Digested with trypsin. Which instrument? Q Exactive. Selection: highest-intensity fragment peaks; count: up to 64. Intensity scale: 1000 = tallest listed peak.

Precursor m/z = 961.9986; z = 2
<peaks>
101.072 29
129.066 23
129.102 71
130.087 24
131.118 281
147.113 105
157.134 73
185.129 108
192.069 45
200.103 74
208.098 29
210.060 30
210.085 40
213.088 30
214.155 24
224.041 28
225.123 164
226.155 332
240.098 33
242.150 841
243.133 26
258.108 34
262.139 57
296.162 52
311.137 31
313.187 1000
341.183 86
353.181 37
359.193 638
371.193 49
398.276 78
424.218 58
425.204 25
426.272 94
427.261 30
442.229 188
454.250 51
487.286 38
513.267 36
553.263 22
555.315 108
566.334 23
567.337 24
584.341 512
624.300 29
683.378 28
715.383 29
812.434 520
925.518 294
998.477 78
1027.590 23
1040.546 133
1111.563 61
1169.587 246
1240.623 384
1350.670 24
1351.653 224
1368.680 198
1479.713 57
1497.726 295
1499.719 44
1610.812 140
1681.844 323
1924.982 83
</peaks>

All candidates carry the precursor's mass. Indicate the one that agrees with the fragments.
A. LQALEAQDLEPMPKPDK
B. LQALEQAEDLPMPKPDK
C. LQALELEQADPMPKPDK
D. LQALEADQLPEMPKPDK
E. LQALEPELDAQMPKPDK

LQALEQAEDLPMPKPDK, listed as B.

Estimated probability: 99%
Fragment assignments: 101.072 (Q immonium) | 129.102 (y1-18) | 130.087 (y1-17) | 147.113 (y1) | 157.134 (AL-28 internal) | 185.129 (AL internal) | 200.103 (QA internal) | 213.088 (PD internal) | 214.155 (a2) | 225.123 (b2-17) | 226.155 (PK internal) | 240.098 (EQ-18 internal) | 242.150 (b2) | 243.133 (LE internal) | 258.108 (EQ internal) | 262.139 (y2) | 296.162 (b3-17) | 313.187 (b3) | 341.183 (y3-18) | 353.181 (LEQ-18 internal) | 359.193 (y3) | 371.193 (LEQ internal) | 398.276 (a4) | 426.272 (b4) | 442.229 (QALE internal) | 454.250 (PMPK internal) | 487.286 (y4) | 555.315 (b5) | 566.334 (y5-18) | 584.341 (y5) | 683.378 (b6) | 715.383 (y6) | 812.434 (y7) | 925.518 (y8) | 998.477 (b9) | 1040.546 (y9) | 1111.563 (b10) | 1169.587 (y10) | 1240.623 (y11) | 1350.670 (y12-18) | 1351.653 (y12-17) | 1368.680 (y12) | 1479.713 (y13-18) | 1497.726 (y13) | 1610.812 (y14) | 1681.844 (y15)